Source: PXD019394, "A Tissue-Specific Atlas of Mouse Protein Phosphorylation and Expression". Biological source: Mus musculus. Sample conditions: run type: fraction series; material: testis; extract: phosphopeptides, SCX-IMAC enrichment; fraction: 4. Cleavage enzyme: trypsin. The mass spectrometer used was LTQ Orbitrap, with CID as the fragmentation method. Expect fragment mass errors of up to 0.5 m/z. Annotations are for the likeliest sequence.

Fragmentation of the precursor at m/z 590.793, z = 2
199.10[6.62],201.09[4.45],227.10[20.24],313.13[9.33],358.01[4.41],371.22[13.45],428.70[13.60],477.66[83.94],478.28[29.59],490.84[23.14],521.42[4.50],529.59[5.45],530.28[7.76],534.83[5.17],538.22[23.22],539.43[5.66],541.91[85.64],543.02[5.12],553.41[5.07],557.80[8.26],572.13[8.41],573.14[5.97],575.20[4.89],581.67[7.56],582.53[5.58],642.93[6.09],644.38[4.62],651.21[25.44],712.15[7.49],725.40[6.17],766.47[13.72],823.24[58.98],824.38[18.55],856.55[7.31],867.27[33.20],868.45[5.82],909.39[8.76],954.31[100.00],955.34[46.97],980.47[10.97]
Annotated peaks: {"199.10": "a2", "227.10": "b2", "358.01": "b3", "371.22": "y3", "428.70": "y8-H3PO4^2", "477.66": "y8^2", "530.28": "b5", "538.22": "y4", "541.91": "precursor-H3PO4^2", "553.41": "y5-H3PO4", "581.67": "precursor-H2O^2", "651.21": "y5", "712.15": "b7-H3PO4", "725.40": "y7-H3PO4", "766.47": "y6", "823.24": "y7", "824.38": "y7 13C", "856.55": "y8-H3PO4", "954.31": "y8", "955.34": "y8 13C"}
Candidates, best first:
  LLMGDLS(+79.97)PVR	firm, 99%
Formula: C48H86N13O17PS
From protein: ATP-binding cassette sub-family F member 3 (Abcf3, Q8K268)
Residues: 537-546
Species: Mus musculus
Precursor neutral mass: 1179.571 Da
Stretches of unproven order: P8-R10